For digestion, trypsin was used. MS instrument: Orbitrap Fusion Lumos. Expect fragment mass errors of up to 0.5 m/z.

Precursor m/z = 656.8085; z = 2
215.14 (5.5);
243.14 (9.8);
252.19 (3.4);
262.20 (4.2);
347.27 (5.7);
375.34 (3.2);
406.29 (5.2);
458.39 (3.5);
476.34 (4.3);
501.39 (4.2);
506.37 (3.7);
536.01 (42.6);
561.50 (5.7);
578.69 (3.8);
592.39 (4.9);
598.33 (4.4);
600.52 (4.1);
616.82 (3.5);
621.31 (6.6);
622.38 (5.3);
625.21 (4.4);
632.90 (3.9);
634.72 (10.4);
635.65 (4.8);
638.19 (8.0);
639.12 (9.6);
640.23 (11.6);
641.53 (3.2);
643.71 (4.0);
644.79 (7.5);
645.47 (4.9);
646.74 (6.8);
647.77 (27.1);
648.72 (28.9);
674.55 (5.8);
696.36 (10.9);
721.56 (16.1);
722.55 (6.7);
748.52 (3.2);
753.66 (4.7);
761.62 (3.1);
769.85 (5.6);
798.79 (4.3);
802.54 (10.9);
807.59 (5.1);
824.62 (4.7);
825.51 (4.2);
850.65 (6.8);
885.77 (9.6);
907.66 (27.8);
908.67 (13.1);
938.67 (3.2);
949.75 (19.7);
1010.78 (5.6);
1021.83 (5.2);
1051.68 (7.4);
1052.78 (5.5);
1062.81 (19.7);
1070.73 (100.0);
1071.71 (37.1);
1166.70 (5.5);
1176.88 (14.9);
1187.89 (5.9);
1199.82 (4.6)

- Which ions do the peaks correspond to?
  375.34 y3 +LDK, 506.37 y4 +M, 634.72 y5 +Q, 721.56 y6 +S, 850.65 y7 +E, 907.66 y8 +G, 1070.73 y9 +Y, 536.01 y9(2+), 1199.82 y10 +E, 600.52 y10(2+), 406.29 b3 +IEY, 592.39 b5 +GE, 807.59 b7 +SQ, 938.67 b8 +M, 1051.68 b9 +L, 1166.70 b10 +D, 647.77 parent-H2O(2+), 635.65 y5 M+1, 722.55 y6 M+1, 908.67 y8 M+1, 1071.71 y9 M+1

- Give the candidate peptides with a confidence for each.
  IEYGESQMLDK 0.99

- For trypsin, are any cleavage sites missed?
  No missed cleavages.